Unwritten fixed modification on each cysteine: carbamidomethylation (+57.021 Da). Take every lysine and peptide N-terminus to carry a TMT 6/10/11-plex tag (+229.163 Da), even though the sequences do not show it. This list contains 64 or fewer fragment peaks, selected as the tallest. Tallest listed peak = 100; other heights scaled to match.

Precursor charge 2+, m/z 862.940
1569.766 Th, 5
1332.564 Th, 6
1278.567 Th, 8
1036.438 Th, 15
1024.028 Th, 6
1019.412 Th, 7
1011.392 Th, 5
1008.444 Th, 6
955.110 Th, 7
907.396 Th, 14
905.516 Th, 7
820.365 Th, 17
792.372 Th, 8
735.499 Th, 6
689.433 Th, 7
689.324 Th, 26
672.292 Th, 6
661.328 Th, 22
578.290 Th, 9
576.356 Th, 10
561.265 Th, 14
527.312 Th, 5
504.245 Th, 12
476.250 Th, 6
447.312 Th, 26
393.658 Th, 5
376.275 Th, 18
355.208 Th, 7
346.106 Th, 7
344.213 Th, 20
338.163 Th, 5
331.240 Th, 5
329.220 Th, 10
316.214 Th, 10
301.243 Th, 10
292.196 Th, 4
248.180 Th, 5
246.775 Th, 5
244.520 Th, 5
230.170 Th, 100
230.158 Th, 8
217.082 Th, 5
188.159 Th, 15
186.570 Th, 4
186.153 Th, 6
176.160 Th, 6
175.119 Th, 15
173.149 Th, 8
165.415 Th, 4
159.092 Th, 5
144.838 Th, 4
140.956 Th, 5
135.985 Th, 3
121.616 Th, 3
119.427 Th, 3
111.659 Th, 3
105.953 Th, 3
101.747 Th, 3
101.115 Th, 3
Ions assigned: whole tag (230.170), y2 (447.312), b4 (689.324), a4 (661.328), b1 (344.213), y1 (376.275), b5 (820.365), b7 (1036.438), b3 (561.265), b6 (907.396), b2 (504.245), y3 (576.356), a5 (792.372), b9 (1278.567), y4 (689.433), y6 (905.516), b7-NH3 (1019.412), a2 (476.250), b4-NH3 (672.292), a7 (1008.444), b10-NH3 (1332.564)
Best match: NCGQMSEIEAK
Assignment confidence: almost certain
PTMs: only the fixed ones | Chemical formula: C65[13C]8H123N17[15N]2O24S2 | Theoretical neutral mass: 1723.8639 Da | Protein: Talin-1 (TLN1, Q9Y490) | Position in protein: 285-295 | Order taken from the database: none

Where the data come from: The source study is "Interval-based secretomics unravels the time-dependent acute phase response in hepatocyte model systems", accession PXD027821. The biological material was derived from Homo sapiens. Experimental condition: material: secretome (cell culture supernatant). Proteolytic enzyme: trypsin. Acquired on Q Exactive.